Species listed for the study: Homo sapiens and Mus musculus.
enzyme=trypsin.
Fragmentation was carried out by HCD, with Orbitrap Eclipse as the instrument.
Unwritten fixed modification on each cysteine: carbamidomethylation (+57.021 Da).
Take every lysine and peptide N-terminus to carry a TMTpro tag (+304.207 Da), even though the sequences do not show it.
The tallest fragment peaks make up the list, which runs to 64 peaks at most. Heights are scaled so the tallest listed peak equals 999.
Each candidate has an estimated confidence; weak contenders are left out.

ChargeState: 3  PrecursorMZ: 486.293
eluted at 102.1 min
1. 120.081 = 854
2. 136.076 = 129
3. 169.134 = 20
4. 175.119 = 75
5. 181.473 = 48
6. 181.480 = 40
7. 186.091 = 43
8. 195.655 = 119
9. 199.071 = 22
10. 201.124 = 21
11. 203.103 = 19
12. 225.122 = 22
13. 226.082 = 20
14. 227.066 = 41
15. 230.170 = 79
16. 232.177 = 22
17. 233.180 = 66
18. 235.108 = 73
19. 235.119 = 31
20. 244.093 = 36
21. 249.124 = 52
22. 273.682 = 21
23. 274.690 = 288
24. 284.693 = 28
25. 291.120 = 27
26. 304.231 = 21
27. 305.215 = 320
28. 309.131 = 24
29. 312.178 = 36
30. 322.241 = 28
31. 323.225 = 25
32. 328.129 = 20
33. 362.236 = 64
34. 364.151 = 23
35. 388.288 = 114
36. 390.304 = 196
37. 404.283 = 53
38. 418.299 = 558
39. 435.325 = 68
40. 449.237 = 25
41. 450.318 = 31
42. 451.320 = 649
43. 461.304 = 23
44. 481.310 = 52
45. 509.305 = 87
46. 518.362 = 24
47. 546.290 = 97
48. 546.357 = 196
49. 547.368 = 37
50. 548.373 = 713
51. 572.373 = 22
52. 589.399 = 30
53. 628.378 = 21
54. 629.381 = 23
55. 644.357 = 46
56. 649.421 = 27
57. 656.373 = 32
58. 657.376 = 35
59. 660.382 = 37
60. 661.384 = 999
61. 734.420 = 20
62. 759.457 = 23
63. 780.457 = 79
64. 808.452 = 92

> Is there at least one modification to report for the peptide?
No.

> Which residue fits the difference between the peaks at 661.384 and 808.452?
The difference is 147.068, which corresponds to phenylalanine (F), residue mass 147.068.

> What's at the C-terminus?
Residue: lysine (K).

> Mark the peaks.
120.081 [imm(F)], 244.093 [int(QD)], 249.124 [int(FT)], 274.690 [y2++], 305.215 [whole tag], 364.151 [int(DFT)], 390.304 [a1], 418.299 [b1], 451.320 [y1], 518.362 [a2], 546.357 [b2], 548.373 [y2], 644.357 [b3-NH3], 649.421 [y3], 661.384 [b3], 780.457 [a4], 808.452 [b4]

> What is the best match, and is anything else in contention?
IQDFTPK
Match confidence: very high
Not ruled out: none

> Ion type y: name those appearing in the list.
y1, y2 and y3.